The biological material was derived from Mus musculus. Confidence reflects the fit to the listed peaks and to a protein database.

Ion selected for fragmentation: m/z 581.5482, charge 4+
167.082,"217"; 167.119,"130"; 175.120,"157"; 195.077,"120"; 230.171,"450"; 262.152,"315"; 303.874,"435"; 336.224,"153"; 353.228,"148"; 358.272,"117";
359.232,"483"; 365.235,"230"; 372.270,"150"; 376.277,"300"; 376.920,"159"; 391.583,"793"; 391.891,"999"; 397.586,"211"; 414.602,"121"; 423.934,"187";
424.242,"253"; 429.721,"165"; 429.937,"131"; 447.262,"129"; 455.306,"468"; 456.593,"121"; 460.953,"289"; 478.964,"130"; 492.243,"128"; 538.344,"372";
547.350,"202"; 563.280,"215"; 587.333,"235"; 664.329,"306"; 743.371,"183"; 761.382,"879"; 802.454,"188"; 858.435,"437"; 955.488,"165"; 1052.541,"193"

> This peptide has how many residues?
16 residues long.

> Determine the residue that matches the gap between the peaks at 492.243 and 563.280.
A difference of 71.037 is observed; it matches alanine (A), residue mass 71.037.

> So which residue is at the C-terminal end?
R, arginine.

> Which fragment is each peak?
y1 +R = 175.120, y2 +S = 262.152, y4 +TE = 492.243, y5 +A = 563.280, y6 +T = 664.329, y7 +P = 761.382, y8 +P = 858.435, y8(2+) = 429.721, y9 +P = 955.488, y10 +P = 1052.541, b2(2+) +[+229.1629]-RK[+229.1629] = 372.270, y7-18 = 743.371, b4-98(2+) = 455.306, b6-98(2+) = 587.333, intact tag = 230.171

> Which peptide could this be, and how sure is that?
[+229.1629]-RK[+229.1629]PS[+79.9663]PS[+79.9663]PPPPTATESR
P(correct): 0.99

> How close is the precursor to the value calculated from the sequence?
The m/z calculates to 581.5458, so the error is +4.2 ppm.

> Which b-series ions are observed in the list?
b2.

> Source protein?
SWI/SNF complex subunit SMARCC1 (Smarcc1, P97496), residues 324 to 339.

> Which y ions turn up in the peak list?
y1, y2, y4, y5, y6, y7, y8, y9 and y10.